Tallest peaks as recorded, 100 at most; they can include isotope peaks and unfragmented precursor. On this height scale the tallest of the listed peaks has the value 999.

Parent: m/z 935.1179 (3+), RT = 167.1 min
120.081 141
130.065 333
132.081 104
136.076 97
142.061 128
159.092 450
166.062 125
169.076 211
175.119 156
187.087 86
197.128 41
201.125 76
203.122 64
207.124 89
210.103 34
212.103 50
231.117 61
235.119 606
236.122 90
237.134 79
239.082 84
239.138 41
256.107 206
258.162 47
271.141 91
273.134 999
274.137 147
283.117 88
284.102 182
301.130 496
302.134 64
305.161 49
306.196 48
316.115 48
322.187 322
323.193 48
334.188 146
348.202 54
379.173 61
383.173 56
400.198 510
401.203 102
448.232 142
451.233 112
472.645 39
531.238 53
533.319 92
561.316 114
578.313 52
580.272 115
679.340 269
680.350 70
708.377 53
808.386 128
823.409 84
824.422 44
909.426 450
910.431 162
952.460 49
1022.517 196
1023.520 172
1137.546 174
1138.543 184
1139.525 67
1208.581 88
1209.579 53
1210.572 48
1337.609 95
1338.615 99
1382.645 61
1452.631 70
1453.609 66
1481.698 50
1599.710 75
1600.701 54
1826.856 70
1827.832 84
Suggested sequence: NWVMIPHVNLFDEADITEVEEFR
Confidence: very high, 99%
Monoisotopic mass: 2802.3323 Da
Protein: Acetyltransferase component of pyruvate dehydrogenase complex (aceF, B4F0Y7)
Position in protein: 410-432
Organism: Proteus mirabilis
Neutral mass: 2802.332 Da
Residues whose order the peaks leave open: N1-W2, I5-V8, N9-L10, F11-D12
Marked peaks:
immonium F	120.081
immonium W	159.092
y1	175.119
internal VM-CO	203.122
internal PH-CO	207.124
internal VM	231.117
internal PH	235.119
internal PH iso1	236.122
internal HV	237.134
a2	273.134
a2 iso1	274.137
b2-H2O	283.117
b2-NH3	284.102
b2	301.130
b2 iso1	302.134
y2-NH3	305.161
internal DEA	316.115
y2	322.187
y2 iso1	323.193
internal PHV	334.188
internal IPH	348.202
b3-NH3	383.173
b3	400.198
internal ADIT	401.203
internal PHVN	448.232
y3	451.233
b4	531.238
internal PHVNL	561.316
y4	580.272
y5	679.340
y5 iso1	680.350
y6	808.386
y7	909.426
y7 iso1	910.431
y8	1022.517
y8 iso1	1023.520
y9	1137.546
y9 iso1	1138.543
y10	1208.581
y10 iso1	1209.579
y11	1337.609
y11 iso1	1338.615
y13	1599.710
y13 iso1	1600.701
y15	1826.856

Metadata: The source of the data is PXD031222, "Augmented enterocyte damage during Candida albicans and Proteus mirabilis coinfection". Species in the dataset: Candida albicans and Proteus mirabilis HI4320. Proteins were cut into peptides with trypsin. Instrument = Q Exactive HF.